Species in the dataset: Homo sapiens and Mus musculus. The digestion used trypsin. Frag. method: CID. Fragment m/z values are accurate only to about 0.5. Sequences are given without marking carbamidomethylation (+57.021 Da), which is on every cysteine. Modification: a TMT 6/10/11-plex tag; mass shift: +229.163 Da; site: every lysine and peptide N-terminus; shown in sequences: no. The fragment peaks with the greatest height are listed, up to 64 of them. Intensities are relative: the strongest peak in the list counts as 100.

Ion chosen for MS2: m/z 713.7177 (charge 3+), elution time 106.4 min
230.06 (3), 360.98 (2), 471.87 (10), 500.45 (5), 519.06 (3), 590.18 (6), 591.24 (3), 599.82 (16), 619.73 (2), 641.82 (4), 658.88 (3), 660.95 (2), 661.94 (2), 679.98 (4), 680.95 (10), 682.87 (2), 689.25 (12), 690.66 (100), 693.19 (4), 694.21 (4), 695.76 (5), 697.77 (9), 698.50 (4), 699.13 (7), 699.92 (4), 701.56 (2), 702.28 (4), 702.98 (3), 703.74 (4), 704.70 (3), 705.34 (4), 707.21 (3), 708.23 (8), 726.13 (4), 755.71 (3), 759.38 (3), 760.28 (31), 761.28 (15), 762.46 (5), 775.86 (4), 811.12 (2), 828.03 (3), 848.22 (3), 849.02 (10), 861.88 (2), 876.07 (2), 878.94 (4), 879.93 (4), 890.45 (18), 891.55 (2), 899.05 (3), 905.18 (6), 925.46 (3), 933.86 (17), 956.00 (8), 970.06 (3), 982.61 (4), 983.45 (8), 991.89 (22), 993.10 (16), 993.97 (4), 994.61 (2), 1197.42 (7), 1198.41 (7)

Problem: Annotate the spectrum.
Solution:
- y7, 760.28
- y11, 1197.42
- y17^2, 890.45
- b1, 360.98
- b3, 519.06
- b4, 590.18
- b5, 689.25
- b7^2, 471.87
- b11^2, 690.66
- b16^2, 933.86
- b17^2, 983.45
- b4 iso1, 591.24
- y7 iso1, 761.28

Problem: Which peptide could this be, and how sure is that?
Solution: MGTAVPRPPQDMGQLGVR
Confidence in the match: 99%

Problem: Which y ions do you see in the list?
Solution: y7, y11 and y17.

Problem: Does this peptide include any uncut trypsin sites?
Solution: Zero missed sites.

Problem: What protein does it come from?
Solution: Splicing factor 3B subunit 2 (Sf3b2, Q3UJB0, Mus musculus), residues 182 to 199.